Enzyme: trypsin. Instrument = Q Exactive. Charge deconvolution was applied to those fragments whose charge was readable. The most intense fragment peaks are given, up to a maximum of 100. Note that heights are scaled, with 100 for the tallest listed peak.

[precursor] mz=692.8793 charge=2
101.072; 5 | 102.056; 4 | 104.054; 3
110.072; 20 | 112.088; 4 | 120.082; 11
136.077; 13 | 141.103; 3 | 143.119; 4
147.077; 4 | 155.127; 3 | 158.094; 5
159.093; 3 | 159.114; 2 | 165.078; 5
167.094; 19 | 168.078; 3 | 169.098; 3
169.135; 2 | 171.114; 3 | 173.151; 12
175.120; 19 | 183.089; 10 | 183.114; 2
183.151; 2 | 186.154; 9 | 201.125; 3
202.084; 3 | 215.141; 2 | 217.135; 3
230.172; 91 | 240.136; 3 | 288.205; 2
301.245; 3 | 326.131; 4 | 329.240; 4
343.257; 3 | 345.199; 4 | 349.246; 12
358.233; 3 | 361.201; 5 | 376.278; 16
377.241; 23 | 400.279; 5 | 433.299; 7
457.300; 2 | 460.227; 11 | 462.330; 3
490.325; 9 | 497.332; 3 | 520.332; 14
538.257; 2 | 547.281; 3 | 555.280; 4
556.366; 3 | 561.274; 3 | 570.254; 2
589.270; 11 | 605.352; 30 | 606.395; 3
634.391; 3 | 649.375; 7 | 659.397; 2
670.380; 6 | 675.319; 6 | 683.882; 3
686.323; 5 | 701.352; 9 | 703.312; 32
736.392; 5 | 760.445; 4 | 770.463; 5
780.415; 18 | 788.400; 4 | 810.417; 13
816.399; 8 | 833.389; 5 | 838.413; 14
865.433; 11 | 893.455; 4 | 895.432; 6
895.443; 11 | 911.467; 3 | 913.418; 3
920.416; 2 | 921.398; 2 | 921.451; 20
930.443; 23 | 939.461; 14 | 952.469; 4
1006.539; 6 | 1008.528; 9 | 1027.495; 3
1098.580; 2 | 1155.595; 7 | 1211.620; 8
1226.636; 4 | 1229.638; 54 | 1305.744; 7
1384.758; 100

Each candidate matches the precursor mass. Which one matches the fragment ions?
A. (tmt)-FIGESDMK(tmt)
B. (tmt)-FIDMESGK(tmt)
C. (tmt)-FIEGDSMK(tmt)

B; (tmt)-FIDMESGK(tmt).

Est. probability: 99%
Fragment assignments:
mz,ion
1384.758,precursor
230.172,intact tag
605.352,b3
377.241,b1
780.415,y5
376.278,y1
520.332,y3
349.246,a1
895.443,y6
120.082,Imm-F
865.433,b5
490.325,b2
1008.528,y7
433.299,y2
649.375,y4
736.392,b4
102.056,Imm-E
952.469,b6
462.330,a2
683.882,precursor-18^2+
104.054,Imm-M